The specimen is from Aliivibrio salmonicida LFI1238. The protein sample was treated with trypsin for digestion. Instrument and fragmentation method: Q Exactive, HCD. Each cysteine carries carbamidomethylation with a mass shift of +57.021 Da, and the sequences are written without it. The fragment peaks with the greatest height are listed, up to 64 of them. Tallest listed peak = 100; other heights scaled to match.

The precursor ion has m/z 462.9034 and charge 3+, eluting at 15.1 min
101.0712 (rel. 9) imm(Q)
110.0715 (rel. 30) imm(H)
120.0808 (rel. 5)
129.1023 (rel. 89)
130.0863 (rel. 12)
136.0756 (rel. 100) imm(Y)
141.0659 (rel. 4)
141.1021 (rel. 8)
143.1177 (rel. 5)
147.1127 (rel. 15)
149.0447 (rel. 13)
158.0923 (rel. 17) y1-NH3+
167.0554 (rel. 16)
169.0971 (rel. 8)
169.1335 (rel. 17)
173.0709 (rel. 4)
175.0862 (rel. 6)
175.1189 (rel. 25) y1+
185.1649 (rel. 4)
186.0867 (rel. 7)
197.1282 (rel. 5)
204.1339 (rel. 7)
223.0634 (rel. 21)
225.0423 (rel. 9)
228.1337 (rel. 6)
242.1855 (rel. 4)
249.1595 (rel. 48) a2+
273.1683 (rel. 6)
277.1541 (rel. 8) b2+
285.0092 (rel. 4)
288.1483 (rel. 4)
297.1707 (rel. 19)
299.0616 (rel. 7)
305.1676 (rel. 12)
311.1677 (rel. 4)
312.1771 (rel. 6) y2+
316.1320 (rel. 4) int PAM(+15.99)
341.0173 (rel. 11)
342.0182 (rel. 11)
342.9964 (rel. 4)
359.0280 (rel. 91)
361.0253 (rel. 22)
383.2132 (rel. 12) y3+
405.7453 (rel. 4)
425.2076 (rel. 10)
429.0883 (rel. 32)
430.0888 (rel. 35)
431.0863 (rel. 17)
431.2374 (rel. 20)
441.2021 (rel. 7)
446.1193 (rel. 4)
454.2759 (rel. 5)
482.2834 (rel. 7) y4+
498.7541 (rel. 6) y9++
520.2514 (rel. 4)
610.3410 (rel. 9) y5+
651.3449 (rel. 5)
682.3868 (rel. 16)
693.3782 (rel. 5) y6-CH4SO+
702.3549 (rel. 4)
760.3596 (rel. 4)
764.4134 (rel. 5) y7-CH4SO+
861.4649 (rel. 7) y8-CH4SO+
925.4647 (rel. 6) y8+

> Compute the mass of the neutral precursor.
The neutral mass is 1385.688 Da, from (m/z − 1.00728) × 3.

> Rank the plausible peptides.
1. YLNAPAM(+15.99)QVAHR (99%)

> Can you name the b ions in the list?
b2.

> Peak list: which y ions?
y1, y2, y3, y4, y5, y8 and y9.

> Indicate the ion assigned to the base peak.
Identity of m/z 136.0756: imm(Y) - the immonium ion of tyrosine.